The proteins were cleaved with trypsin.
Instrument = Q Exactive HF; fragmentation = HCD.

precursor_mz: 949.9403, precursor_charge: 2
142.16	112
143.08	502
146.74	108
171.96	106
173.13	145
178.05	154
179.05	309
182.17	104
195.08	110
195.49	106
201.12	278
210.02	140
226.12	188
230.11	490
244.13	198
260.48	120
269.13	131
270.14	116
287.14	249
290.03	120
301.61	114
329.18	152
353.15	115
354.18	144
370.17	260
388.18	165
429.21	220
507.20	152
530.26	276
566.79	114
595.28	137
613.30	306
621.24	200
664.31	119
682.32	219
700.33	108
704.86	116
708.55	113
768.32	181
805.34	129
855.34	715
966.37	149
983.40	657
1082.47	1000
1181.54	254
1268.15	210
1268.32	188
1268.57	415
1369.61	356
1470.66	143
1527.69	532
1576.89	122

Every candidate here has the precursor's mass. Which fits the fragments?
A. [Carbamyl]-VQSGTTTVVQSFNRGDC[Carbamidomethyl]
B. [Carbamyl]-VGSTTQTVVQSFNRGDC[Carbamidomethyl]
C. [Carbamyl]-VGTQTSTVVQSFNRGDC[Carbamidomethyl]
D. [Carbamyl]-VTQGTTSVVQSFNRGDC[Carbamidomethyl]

D: [Carbamyl]-VTQGTTSVVQSFNRGDC[Carbamidomethyl]. Matches (b and y ions) = 9 for A, 11 for B, 13 for C and 16 for D.

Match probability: 0.90
Ions assigned:
ion	m/z
b1+	143.08
y1+	179.05
b2-H2O+	226.12
int. TQ	230.11
b2+	244.13
int. TQG-H2O	269.13
int. TQG	287.14
b3-H2O+	354.18
int. TQGT	388.18
b4+	429.21
y4+	507.20
b5+	530.26
b6-H2O+	613.30
y5+	621.24
b7-H2O+	700.33
y6+	768.32
y7+	855.34
y8-NH3+	966.37
y8+	983.40
y9+	1082.47
y10+	1181.54
y11+	1268.57
y12+	1369.61
y13+	1470.66
y14+	1527.69